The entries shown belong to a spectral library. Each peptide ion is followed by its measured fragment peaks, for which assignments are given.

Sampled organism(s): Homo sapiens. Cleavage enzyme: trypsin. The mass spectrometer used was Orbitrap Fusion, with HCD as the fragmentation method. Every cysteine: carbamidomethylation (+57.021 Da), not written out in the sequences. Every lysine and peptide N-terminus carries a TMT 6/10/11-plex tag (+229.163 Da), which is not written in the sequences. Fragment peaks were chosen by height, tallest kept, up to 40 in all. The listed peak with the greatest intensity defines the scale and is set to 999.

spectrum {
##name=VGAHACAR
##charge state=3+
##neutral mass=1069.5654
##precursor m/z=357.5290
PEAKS
(110.071,999) [imm(H)]
(112.087,26) [imm(R-NH3)]
(114.066,19)
(115.087,22)
(116.070,25)
(133.043,17) [imm(C(cam))]
(158.092,58) [y_1-NH3+]
(173.457,34)
(175.119,132) [y_1+]
(181.108,27) [internal AH-CO]
(204.080,62) [internal AC-CO]
(209.103,32) [internal AH]
(212.103,37)
(215.048,22)
(229.130,72) [y_2-NH3+]
(230.170,136) [tag ion]
(232.075,84) [internal AC]
(246.156,49) [y_2+]
(248.180,56)
(283.684,81)
(287.006,41)
(297.682,67) [b_4++]
(301.243,75) [a_1+]
(307.645,78) [y_5++]
(329.238,114) [b_1+]
(371.674,18) [y_7++]
(386.214,29)
(386.260,437) [b_2+]
(389.159,49) [y_3-NH3+]
(406.186,177) [y_3+]
(429.302,350) [a_3+]
(456.293,20)
(457.297,567) [b_3+]
(460.197,35) [y_4-NH3+]
(477.224,524) [y_4+]
(479.222,22)
(487.209,17)
(594.355,20) [b_4+]
(614.282,47) [y_5+]
(742.343,51) [y_7+]
}
Estimated confidence: very strong, 99%

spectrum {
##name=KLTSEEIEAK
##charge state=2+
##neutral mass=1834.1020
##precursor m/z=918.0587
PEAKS
(102.006,274)
(102.010,130)
(102.062,235)
(102.066,114)
(110.071,62)
(173.457,528)
(230.170,507) [tag ion]
(248.180,270)
(376.275,313) [y_1+]
(447.313,329) [y_2+]
(504.334,65)
(559.433,62) [a_1+]
(576.356,155) [y_3+]
(587.428,310) [b_1+]
(667.398,63)
(672.519,58) [a_2+]
(689.440,142) [y_4+]
(694.910,63) [b_8++]
(700.510,100) [b_2+]
(801.560,105) [b_3+]
(818.484,99) [y_5+]
(838.997,85)
(839.499,175)
(896.062,68)
(896.553,78)
(909.058,323) [parent-H2O++]
(947.523,68) [y_6+]
(1017.633,109) [b_5+]
(1034.556,139) [y_7+]
(1135.602,181) [y_8+]
(1146.679,243) [b_6+]
(1248.692,240) [y_9+]
(1259.760,153) [b_7+]
(1388.801,302) [b_8+]
(1459.839,165) [b_9+]
(1477.852,73)
(1605.941,229)
(1659.962,76)
(1676.982,526)
(1677.985,999)
}
Estimated confidence: very strong, 99%

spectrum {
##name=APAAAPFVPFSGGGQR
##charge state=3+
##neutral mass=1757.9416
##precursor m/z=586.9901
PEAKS
(110.071,53)
(120.081,59) [imm(F)]
(136.076,69)
(175.119,64) [y_1+]
(217.134,197) [internal PF-CO]
(230.170,86) [tag ion]
(245.128,184) [internal PF]
(248.181,60)
(301.207,58) [b_1+]
(306.189,58)
(354.716,64)
(376.276,101)
(403.201,96) [y_8++]
(469.298,43) [b_3+]
(474.242,62) [y_5+]
(489.360,55)
(490.320,32)
(536.307,40)
(537.568,50)
(540.335,265) [b_4+]
(561.274,230) [y_6+]
(583.378,47) [a_5+]
(610.370,39)
(611.372,870) [b_5+]
(664.310,49)
(692.422,32)
(708.344,179) [y_7+]
(712.420,69)
(716.087,57)
(763.377,73)
(788.370,50) [y_8-NH3+]
(801.452,39)
(805.396,999) [y_8+]
(827.500,66) [a_7+]
(855.494,290) [b_7+]
(862.450,50)
(904.464,51) [y_9+]
(926.570,33) [a_8+]
(949.480,48)
(954.563,88) [b_8+]
}
Estimated confidence: very strong, 99%